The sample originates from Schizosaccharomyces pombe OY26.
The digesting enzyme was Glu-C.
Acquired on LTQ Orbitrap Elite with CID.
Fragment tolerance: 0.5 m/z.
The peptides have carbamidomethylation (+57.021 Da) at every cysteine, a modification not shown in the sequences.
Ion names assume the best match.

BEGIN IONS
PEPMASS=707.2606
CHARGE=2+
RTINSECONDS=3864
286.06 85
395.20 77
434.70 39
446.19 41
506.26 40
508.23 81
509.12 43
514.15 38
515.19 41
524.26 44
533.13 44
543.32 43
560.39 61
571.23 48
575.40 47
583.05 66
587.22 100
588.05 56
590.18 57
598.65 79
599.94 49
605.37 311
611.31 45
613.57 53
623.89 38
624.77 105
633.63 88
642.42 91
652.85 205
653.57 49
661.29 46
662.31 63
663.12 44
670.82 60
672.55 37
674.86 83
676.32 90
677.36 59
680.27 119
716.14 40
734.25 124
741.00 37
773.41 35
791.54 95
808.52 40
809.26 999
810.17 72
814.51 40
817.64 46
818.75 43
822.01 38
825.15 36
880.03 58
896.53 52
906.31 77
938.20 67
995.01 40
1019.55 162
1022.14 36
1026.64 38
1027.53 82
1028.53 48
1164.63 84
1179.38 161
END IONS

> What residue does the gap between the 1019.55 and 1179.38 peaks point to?
Here the gap is 159.83, a match for cysteine (C) with carbamidomethylation with its residue mass of 160.03.

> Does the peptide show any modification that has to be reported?
Modifications to report: none.

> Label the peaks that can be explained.
y7	809.26
b5	605.37
b9	1019.55
b10	1179.38
b6	734.25
y6	680.27
b5-H2O	587.22
y4	508.23
b8	906.31
y3	395.20
y7 M+1	810.17
y6-H2O	662.31
b7-H2O	773.41

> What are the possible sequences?
VDCTEEGDLCSE
ID confidence: 99%